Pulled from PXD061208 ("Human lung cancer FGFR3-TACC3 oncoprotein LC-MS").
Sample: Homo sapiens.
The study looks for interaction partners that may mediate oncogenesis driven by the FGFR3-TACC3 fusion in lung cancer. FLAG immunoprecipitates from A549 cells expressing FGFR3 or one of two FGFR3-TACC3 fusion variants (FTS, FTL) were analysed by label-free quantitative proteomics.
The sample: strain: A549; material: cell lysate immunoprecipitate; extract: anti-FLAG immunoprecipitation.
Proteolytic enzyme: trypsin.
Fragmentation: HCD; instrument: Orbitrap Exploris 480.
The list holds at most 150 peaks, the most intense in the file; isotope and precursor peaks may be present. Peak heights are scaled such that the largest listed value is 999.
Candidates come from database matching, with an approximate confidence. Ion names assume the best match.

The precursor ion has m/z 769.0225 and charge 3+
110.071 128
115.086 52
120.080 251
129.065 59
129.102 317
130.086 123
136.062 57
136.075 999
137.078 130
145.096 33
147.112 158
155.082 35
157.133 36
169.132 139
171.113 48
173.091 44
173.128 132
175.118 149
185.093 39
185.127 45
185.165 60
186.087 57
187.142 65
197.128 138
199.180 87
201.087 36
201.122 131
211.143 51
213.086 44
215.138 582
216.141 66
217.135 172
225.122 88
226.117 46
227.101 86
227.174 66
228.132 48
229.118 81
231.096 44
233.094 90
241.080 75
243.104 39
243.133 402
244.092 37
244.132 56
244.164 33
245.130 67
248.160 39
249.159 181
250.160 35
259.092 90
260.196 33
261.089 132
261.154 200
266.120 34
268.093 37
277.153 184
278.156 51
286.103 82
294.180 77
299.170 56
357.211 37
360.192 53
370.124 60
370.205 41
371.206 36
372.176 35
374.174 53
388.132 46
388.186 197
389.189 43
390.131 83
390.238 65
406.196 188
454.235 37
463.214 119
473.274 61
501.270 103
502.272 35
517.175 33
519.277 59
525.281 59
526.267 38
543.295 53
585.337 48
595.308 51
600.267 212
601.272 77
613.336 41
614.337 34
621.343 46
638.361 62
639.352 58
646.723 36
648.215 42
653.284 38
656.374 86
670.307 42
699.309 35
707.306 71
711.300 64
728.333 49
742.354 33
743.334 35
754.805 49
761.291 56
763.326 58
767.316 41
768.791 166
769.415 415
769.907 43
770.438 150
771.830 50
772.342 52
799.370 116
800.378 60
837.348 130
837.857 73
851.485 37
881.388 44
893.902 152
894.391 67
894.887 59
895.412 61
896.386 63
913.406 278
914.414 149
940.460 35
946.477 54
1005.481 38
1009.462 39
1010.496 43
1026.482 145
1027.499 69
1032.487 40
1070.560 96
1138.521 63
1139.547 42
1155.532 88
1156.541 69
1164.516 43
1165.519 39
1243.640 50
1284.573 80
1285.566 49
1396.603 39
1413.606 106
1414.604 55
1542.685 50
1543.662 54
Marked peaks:
147.112 y1 +K
261.154 y2 +N
463.214 y4 +SD
600.267 y5 +H
728.333 y6 +Q
799.370 y7 +A
913.406 y8 +N
1026.482 y9 +I
1155.532 y10 +E
1284.573 y11 +E
1413.606 y12 +E
707.306 y12 2+
1542.685 y13 +E
771.830 y13 2+
837.348 y14 2+ +M
893.902 y15 2+ +L
243.133 b2 +EL
406.196 b3 +Y
519.277 b4 +L
129.102 y1-H2O
130.086 y1-NH3
244.132 y2-NH3
711.300 y6-NH3
895.412 y8-H2O
896.386 y8-NH3
1009.462 y9-NH3
1138.521 y10-NH3
1396.603 y12-NH3
763.326 y13-NH3 2+
225.122 b2-H2O
388.186 b3-H2O
501.270 b4-H2O
215.138 a2
186.087 int NA
199.180 int LL-CO
217.135 int LM-CO
227.174 int LL
228.132 int IN
231.096 int EE-CO
233.094 int ME-CO
241.080 int EE-H2O
245.130 int LM
249.159 int LY-CO
259.092 int EE
261.089 int ME
266.120 int QH
277.153 int LY
299.170 int INA
370.124 int EEE-H2O
372.176 int EEI
374.174 int LME
388.132 int EEE
390.131 int MEE
390.238 int LYL
517.175 int EEEE
110.071 H immonium
136.075 Y immonium
137.078 Y immonium M+1
216.141 a2 M+1
250.160 int LY-CO M+1
278.156 int LY M+1
389.189 b3-H2O M+1
502.272 b4-H2O M+1
601.272 y5 M+1
800.378 y7 M+1
837.857 y14 2+ M+1
914.414 y8 M+1
1156.541 y10 M+1
1285.566 y11 M+1
1414.604 y12 M+1
Putative peptide: ELYLLMEEEEINAQHSDNK
P(correct): 99%
PTMs: none; Calculated monoisotopic mass: 2304.0580 Da; Error: -5.3 ppm; Intensity explained: 62%; Cleavages seen: 16 of 18; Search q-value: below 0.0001; Organism: Homo sapiens; Residues whose order the peaks leave open: E1-L2, S16-D17